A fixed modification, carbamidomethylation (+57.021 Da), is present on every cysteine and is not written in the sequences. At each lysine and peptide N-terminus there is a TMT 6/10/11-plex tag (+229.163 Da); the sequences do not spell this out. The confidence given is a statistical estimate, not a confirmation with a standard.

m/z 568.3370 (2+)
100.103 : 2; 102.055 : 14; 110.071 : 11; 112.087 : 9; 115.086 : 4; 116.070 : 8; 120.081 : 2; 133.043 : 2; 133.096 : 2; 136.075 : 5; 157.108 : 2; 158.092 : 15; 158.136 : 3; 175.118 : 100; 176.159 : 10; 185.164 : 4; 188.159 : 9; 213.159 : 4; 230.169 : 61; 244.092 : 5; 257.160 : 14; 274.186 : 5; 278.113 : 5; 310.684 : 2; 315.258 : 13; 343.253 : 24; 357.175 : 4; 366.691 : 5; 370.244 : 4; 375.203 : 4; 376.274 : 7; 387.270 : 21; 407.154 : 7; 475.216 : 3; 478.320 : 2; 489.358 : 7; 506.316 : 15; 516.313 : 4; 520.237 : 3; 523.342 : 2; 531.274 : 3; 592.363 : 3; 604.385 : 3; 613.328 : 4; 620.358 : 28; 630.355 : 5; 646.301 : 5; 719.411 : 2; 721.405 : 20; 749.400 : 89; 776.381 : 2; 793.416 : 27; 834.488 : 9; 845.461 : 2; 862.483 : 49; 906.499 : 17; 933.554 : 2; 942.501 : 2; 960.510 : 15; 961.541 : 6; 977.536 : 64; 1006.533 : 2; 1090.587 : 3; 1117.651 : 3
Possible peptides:
- LYNELVR, confident, 99%
Modified residues: only the fixed ones
Molecular formula: C49[13C]4H87N12[15N]O14
Calculated monoisotopic mass: 1134.6600 Da
Explained intensity: 73%
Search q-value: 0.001
From protein: Tropomyosin 3 (Q0ZDL9)
Position in protein: 214-220
Residues whose order the peaks leave open: none
Marked peaks:
mz,ion
175.12,y1
749.40,b4
230.17,intact tag
862.48,b5
620.36,b3
793.42,y6
343.25,b1
387.27,y3
721.41,a4
158.09,y1-17
506.32,b2
257.16,y2-17
102.06,immonium E
315.26,a1
112.09,immonium R-17
834.49,a5
407.15,int(YNE)
136.08,immonium Y
274.19,y2
630.36,y5
278.11,int(YN)
244.09,int(NE)
185.16,int(LV-28)
357.18,int(NEL)
516.31,y4
613.33,y5-17
213.16,int(LV)
370.24,y3-17
520.24,int(YNEL)
592.36,a3
157.11,y1-18
478.32,a2
845.46,b5-17

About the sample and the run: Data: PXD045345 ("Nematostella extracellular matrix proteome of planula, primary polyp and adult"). The sample was obtained from Nematostella vectensis. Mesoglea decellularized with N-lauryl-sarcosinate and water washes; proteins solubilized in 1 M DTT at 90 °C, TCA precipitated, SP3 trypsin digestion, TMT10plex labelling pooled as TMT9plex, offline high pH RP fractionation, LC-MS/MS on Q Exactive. Sample conditions: material: decellularized mesoglea (extracellular matrix). Protease for the digest: trypsin. The instrument in this experiment was Q Exactive.